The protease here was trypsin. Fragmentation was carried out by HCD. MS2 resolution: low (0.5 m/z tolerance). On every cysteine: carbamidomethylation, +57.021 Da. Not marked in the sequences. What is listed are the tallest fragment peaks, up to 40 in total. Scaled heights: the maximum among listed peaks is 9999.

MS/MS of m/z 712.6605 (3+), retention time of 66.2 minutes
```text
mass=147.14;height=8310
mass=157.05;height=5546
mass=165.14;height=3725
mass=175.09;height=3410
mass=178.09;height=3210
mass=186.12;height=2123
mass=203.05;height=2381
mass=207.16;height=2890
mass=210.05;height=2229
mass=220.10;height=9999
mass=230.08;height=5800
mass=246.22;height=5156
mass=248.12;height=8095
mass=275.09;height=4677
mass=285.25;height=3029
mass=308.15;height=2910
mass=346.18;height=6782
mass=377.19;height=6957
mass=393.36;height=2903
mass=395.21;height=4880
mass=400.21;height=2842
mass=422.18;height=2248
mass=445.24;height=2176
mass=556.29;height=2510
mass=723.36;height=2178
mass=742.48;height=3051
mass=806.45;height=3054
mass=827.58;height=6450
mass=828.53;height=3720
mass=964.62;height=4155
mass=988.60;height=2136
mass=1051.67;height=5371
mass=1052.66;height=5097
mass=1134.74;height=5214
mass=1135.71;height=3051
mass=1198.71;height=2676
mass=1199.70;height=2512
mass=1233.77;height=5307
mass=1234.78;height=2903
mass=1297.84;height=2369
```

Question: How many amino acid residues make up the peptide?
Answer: Its length is 18 residues.

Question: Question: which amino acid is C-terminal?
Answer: K = lysine.

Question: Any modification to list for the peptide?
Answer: Yes. Modification entry: oxidation on M9.

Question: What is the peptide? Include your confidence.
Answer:
  CSFCNAVVM(ox)SHGTLYFVK 0.99

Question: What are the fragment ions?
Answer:
147.14  y1
220.10  a2
230.08  b2-18
246.22  y2
248.12  b2
377.19  b3-18
393.36  y3
395.21  b3
400.21  y10(3+)
556.29  y4
723.36  b6-17
827.58  y7
828.53  y7 13C
964.62  y8
988.60  y17(2+)
1051.67  y9
1198.71  y10
1199.70  y10 13C
1297.84  y11

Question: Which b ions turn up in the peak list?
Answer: b2 and b3.

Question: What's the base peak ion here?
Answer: The peak at m/z 220.10 comes from a2, that is, the first 2 residues (CS), charge 1+, minus CO.